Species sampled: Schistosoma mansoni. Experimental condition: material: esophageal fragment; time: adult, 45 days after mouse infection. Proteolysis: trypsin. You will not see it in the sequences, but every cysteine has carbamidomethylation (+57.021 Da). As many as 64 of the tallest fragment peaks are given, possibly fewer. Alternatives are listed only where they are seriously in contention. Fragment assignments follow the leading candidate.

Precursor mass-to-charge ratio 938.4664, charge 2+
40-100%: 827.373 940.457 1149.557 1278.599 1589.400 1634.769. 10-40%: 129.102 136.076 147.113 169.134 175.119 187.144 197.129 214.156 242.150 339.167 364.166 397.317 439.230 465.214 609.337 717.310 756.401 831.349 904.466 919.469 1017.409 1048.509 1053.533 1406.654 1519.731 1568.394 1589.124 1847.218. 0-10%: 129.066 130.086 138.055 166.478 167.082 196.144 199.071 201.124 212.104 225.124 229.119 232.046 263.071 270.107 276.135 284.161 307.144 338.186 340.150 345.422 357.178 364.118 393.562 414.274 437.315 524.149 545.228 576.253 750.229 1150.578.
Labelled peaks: 175.12 (y1) | 338.19 (y2) | 439.23 (y3) | 609.34 (y5) | 756.40 (y6) | 919.47 (y7) | 1048.51 (y8) | 1149.56 (y9) | 1278.60 (y10) | 1406.65 (y11) | 1519.73 (y12) | 1634.77 (y13) | 242.15 (b2) | 357.18 (b3) | 225.12 (b2-NH3) | 339.17 (b3-H2O) | 340.15 (b3-NH3) | 214.16 (a2) | 201.12 (int. LD-CO) | 229.12 (int. LD) | 136.08 (immonium Y)
Possible peptides:
- QLDLQETEYFGLTYR, 90%
Elemental formula: C85H126N20O28; Bond coverage: 12 of 14; Precursor neutral mass: 1874.918 Da; Order not shown by the fragments: Q1-L2, G11-L12
Probable second peptide in the scan: VPSCCLNGECTM(+15.99)DFALLSFQTGCK [z=3] - 147.11 (y1) | 197.13 (b2) | 284.16 (b3) | 307.14 (y2) | 364.17 (y3) | 465.21 (y4) | 717.31 (b6) | 827.37 (y7) | 831.35 (b7) | 940.46 (y8) | 1017.41 (b9) | 1053.53 (y9)